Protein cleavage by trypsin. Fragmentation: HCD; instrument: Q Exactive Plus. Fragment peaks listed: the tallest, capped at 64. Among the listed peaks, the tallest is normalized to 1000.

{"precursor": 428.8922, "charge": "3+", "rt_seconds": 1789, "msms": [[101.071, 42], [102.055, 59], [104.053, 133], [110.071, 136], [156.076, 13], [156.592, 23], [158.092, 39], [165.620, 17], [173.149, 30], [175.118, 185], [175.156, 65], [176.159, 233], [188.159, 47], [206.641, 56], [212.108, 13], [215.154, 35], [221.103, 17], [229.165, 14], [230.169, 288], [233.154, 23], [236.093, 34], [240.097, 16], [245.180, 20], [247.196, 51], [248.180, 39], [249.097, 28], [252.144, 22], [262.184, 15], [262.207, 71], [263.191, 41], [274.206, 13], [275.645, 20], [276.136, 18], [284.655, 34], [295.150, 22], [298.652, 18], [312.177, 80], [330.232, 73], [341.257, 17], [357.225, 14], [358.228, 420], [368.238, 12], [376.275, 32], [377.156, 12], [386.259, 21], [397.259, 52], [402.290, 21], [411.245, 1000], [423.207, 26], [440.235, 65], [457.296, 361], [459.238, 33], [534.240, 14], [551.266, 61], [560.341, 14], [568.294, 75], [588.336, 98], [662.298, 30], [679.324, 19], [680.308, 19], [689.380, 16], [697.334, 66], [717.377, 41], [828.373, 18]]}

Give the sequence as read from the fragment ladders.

At charge 3+, a precursor m/z of 428.8922 gives a neutral mass of 1283.655 Da.

y fragments, read from the C-terminus, starting with one water and one proton (19.018):
y1 175.118: +156.100 = R
y2 312.177: +137.059 = H
y3 440.235: +128.058 = Q
y4 568.294: +128.059 = Q
y5 697.334: +129.040 = E
y6 828.373: +131.039 = M
Remaining mass between the last y ion and MH+: 456.29 = a mass that would fit A + R, or L/I + N, or Q + V, after taking off the terminal +229.16

Here is the b series, read from the N-terminus and starting from a proton (1.007):
b1 358.228: +357.221 = Q with the terminal +229.16
b2 457.296: +99.068 = V
b3 588.336: +131.040 = M
b4 717.377: +129.041 = E

The matched sequence, (+229.16)-QVMEQQHR, has a theoretical mass of 1283.661 Da.

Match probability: 99%
Fragment assignments:
* 101.07 = Imm-Q
* 102.06 = Imm-E
* 104.05 = Imm-M
* 110.07 = Imm-H
* 156.59 = y2(2+)
* 158.09 = y1-NH3
* 175.12 = y1
* 212.11 = y3-NH3(2+)
* 230.17 = intact tag
* 276.14 = y4-NH3(2+)
* 295.15 = y2-NH3
* 312.18 = y2
* 330.23 = a1
* 358.23 = b1
* 423.21 = y3-NH3
* 440.24 = y3
* 457.30 = b2
* 551.27 = y4-NH3
* 560.34 = a3
* 568.29 = y4
* 588.34 = b3
* 679.32 = y5-H2O
* 680.31 = y5-NH3
* 689.38 = a4
* 697.33 = y5
* 717.38 = b4
* 828.37 = y6